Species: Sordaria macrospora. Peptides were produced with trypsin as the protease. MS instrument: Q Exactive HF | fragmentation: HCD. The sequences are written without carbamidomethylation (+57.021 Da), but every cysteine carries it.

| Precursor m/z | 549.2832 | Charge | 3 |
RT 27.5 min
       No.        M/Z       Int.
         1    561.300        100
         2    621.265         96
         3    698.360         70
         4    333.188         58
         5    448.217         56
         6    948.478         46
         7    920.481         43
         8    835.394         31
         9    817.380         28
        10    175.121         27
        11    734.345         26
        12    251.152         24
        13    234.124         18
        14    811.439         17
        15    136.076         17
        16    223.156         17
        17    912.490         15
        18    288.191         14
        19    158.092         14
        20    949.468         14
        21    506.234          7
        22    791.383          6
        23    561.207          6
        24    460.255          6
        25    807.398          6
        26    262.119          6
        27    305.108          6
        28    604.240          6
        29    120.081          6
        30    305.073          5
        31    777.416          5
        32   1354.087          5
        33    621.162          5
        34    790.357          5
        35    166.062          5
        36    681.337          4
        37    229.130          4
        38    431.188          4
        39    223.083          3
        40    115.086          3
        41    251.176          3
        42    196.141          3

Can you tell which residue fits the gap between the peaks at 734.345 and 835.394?
Observed 101.049, residue mass 101.048, matched to threonine (T).

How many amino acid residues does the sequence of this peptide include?
14 amino acid residues.

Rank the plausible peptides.
REGYDITLHLDSAR
ID confidence: 99%

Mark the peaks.
175.121 -> y1, 333.188 -> y3, 448.217 -> y4, 561.300 -> y5, 698.360 -> y6, 811.439 -> y7, 912.490 -> y8, 506.234 -> b4, 621.265 -> b5, 734.345 -> b6, 835.394 -> b7, 948.478 -> b8, 158.092 -> y1-NH3, 229.130 -> y2-NH3, 431.188 -> y4-NH3, 681.337 -> y6-NH3, 604.240 -> b5-NH3, 817.380 -> b7-H2O, 807.398 -> a7, 920.481 -> a8, 223.156 -> int LH-CO, 251.152 -> int LH, 136.076 -> immonium Y

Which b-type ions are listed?
b4, b5, b6, b7 and b8.

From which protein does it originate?
Branched-chain amino acid aminotransferase (SMACR_01473, A0A8S8ZVB6), residues 209 to 222.